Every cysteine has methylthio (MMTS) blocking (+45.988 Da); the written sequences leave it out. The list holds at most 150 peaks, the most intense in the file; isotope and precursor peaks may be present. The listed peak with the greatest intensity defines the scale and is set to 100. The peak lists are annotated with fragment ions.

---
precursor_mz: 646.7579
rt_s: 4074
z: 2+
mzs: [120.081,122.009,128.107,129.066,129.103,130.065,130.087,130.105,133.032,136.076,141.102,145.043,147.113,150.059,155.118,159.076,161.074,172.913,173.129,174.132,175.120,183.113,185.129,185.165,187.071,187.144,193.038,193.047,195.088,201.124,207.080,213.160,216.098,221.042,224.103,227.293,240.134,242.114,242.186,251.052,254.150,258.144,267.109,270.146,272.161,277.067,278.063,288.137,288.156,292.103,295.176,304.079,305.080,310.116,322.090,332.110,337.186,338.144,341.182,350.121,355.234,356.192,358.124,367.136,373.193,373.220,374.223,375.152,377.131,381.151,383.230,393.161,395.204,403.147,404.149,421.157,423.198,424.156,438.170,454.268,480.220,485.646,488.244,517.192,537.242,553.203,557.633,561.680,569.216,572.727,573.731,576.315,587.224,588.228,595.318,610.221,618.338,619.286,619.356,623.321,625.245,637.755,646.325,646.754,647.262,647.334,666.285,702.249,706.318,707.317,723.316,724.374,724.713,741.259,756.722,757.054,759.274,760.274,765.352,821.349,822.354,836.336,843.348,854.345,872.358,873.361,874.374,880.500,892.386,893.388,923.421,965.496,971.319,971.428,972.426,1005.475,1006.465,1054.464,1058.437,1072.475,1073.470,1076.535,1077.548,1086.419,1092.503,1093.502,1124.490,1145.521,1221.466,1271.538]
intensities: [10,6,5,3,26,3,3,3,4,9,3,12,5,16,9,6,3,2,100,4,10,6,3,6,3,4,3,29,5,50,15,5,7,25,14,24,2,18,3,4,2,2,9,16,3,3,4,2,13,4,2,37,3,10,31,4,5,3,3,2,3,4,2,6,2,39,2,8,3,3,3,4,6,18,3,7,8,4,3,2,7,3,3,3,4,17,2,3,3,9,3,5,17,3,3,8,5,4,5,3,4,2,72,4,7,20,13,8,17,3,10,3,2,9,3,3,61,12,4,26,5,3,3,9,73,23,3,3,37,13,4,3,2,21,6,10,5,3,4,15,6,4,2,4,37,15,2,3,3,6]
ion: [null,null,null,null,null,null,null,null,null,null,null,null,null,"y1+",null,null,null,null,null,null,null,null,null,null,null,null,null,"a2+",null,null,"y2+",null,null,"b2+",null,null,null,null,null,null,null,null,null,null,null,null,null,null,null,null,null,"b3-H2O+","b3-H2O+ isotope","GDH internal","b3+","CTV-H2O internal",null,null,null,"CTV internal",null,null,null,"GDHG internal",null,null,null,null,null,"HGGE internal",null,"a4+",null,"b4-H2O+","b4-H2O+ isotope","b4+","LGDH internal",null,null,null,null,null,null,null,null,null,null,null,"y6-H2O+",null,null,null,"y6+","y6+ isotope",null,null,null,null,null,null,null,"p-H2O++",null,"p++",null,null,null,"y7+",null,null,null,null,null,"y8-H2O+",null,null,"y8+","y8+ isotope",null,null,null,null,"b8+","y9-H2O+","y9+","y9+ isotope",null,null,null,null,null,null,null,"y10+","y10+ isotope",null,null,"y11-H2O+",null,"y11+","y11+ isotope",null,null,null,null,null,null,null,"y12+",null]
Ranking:
1. ACTVLGDHGGEGM - 99%
Chemical formula: C50H81N15O19S3 | Calculated monoisotopic mass: 1291.4995 Da | Error: +1.3 ppm | Intensity explained: 34% | Backbone bonds with an ion: 10 of 12 | From protein: Phragmoplastin DRP1C (DRP1C, Q8LF21) | Protein positions: 17-29 | Measured neutral mass: 1291.501 Da | Termini: one end was not made by the enzyme | Order taken from the database: G9-E11

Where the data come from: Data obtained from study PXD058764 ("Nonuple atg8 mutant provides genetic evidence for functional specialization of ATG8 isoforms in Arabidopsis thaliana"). This one is from Arabidopsis thaliana. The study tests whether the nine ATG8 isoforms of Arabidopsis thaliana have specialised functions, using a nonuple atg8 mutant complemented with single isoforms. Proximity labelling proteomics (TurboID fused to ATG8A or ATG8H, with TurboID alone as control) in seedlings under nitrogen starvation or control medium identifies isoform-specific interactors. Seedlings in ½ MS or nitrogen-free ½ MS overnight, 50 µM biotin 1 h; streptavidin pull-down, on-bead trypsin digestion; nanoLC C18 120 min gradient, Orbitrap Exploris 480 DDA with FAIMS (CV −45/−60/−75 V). Recorded for this sample: strain: Col-0; material: seedlings, 7-day-old; extract: streptavidin pull-down of biotinylated proteins, on-bead trypsin digest. Peptides were generated by digestion with trypsin. Recorded with HCD fragmentation (instrument: Orbitrap Exploris 480).